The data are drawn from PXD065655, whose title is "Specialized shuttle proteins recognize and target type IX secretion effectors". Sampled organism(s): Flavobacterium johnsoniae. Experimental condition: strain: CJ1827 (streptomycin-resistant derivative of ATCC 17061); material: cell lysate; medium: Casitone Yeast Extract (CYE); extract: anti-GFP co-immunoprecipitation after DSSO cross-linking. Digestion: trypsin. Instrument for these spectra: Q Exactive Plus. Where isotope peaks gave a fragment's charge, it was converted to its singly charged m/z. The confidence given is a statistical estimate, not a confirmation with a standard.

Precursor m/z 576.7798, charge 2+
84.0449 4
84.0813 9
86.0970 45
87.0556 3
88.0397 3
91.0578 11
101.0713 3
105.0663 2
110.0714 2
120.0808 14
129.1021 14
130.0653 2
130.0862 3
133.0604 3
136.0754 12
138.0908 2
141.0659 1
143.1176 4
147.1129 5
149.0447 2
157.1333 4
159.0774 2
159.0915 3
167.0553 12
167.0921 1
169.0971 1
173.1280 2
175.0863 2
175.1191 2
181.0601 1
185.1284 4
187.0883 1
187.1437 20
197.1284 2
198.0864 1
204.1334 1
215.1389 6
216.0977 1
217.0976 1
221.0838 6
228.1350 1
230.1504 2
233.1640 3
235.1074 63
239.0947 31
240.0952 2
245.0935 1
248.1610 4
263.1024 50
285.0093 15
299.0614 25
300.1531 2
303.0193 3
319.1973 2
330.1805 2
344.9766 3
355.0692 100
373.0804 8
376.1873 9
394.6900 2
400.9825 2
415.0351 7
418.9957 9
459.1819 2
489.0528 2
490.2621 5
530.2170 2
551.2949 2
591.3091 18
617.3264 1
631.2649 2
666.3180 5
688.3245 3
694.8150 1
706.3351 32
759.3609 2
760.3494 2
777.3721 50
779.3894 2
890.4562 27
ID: DFLADTGNATK (prob. 99%)
Modified residues: none | Molecular formula: C49H77N13O19 | Calculated monoisotopic mass: 1151.5459 Da | Precursor error: -0.7 ppm | Share of listed intensity explained: 52% | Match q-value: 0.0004 | Organism: Flavobacterium johnsoniae | Precursor neutral mass: 1151.545 Da | Residues whose order the peaks leave open: D1-F2, G7-N8
What each peak is: imm K-NH3 = 84.0813, imm L/I = 86.0970, imm N = 87.0556, a1 = 88.0397, imm F = 120.0808, y1-H2O = 129.1021, y1-NH3 = 130.0862, int TG-H2O = 141.0659, y1 = 147.1129, int LA-CO = 157.1333, int TG = 159.0774, int LA = 185.1284, y2-H2O = 230.1504, a2 = 235.1074, b2-H2O = 245.0935, y2 = 248.1610, b2 = 263.1024, int LAD = 300.1531, y3 = 319.1973, b3 = 376.1873, y5 = 490.2621, y6 = 591.3091, y7-H2O = 688.3245, y7 = 706.3351, y8-H2O = 759.3609, y8-NH3 = 760.3494, y8 = 777.3721, y9 = 890.4562